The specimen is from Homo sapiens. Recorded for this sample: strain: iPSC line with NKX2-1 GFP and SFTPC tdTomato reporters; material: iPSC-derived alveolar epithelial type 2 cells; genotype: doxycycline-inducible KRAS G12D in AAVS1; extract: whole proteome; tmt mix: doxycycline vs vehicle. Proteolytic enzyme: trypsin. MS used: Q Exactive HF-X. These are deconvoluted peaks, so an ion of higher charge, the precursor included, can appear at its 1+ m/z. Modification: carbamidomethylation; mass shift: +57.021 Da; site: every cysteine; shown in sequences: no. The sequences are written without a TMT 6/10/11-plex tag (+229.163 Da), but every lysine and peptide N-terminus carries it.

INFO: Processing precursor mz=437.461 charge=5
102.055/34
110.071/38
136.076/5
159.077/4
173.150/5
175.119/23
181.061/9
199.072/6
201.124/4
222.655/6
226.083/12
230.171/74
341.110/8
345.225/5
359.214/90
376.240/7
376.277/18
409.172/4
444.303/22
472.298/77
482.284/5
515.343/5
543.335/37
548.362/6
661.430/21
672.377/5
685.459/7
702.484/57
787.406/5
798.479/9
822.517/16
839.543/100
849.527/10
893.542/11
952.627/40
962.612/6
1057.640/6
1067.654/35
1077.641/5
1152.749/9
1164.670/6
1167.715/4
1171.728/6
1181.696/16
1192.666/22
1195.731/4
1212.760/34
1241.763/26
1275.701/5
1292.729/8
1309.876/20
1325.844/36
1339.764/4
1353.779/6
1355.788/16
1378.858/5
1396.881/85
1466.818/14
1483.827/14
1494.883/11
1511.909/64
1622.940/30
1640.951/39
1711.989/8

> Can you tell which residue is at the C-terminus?
R, that is, arginine.

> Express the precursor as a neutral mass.
That works out to 2182.269 Da: (m/z − 1.00728) × 5.

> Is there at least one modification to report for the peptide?
Yes. Modification(s): deamidation on N5.

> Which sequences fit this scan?
EIAEN[Deamidated]ALGKHKER
Estimated confidence: very strong, 99%

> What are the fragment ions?
y1 at 175.12; y4 at 798.48; y6 at 1212.76; y7 at 1325.84; y8 at 1396.88; y9 at 1511.91; y10 at 1640.95; y11 at 1711.99; b1 at 359.21; b2 at 472.30; b3 at 543.34; b4 at 672.38; b5 at 787.41; y6-NH3 at 1195.73; y9-NH3 at 1494.88; y10-H2O at 1622.94; a2 at 444.30; a3 at 515.34; imm E at 102.06; imm H at 110.07; intact tag at 230.17

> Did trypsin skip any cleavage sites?
The sequence shows 2: after K9 and K11.

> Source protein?
Heterogeneous nuclear ribonucleoprotein H3 (HNRNPH3, P31942), residues 68 to 80.

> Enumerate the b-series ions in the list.
b1, b2, b3, b4 and b5.

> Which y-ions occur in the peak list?
y1, y4, y6, y7, y8, y9, y10 and y11.